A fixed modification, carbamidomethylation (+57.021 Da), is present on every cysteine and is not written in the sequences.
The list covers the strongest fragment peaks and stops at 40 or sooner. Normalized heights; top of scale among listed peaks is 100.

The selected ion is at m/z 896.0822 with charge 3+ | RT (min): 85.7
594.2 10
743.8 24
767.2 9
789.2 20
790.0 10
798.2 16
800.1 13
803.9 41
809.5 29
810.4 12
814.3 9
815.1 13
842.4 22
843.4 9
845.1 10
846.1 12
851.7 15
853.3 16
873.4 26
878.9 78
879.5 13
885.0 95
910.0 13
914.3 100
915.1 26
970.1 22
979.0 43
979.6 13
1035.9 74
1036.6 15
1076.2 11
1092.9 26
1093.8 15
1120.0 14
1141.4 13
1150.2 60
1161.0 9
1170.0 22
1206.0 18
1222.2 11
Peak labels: y13++ at 743.8, y14++ at 800.1, y21+++ at 809.5, b7-H2O at 842.4, b7-H2O iso1 at 843.4, y22+++ at 853.3, y16++ at 914.3, y17++ at 979.0, y18++ at 1035.9, y19++ at 1092.9
Putative IDs:
1. EMQNNNEPMIDAIDYK(+8.01)DTNVSTK(+8.01)	85%
2. another sequence or form	15%
Modifications: a heavy SILAC label on K16 and a heavy SILAC label on K23
Error: +0.5 ppm
Share of listed intensity explained: 35%
Backbone bonds with an ion: 8 of 22
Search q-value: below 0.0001
Source protein: Capsular polysaccharide synthesis enzyme CapG (capG, A0A0H3K5M7)
Position in protein: 333-355
Organism: Staphylococcus aureus
Precursor neutral mass: 2685.225 Da
Residues the ladder does not order: Q3-N4, P8-M9, D11-K23

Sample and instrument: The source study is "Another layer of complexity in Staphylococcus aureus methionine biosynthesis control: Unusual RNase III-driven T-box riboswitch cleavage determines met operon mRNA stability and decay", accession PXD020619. Sample from Staphylococcus aureus subsp. aureus str. Newman. Digested with trypsin. Fragmentation by CID. MS2 resolution: low (0.5 m/z tolerance).